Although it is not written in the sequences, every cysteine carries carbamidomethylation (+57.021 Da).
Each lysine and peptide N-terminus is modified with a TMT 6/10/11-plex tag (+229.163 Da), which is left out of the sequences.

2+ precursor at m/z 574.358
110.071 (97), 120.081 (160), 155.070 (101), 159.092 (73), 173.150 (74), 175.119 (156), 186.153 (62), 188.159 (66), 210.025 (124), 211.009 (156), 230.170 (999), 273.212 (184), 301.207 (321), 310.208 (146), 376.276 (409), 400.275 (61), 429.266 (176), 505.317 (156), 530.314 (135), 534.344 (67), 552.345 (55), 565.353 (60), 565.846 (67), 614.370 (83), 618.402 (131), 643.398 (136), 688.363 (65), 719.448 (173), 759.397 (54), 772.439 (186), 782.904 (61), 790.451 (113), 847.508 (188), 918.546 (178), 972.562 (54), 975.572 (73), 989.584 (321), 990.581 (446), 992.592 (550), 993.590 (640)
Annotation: 230.170 = intact tag, 376.276 = y1, 301.207 = b1, 847.508 = y6, 772.439 = b6, 273.212 = a1, 614.370 = b4, 565.846 = parent-NH3 2+, 534.344 = y3, 400.275 = b2, 565.353 = parent-H2O 2+
Possible identities:
1. AVVDASK, 0.45
2. ASAALEK, 0.10
Neutral mass: 1146.701 Da

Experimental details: The sample was obtained from Mus musculus. Experimental condition: strain: C57BL/6N; sex: male and female mixed in TMT set. Cleaved with trypsin. Note that the data were acquired on Orbitrap Exploris 240 with HCD fragmentation.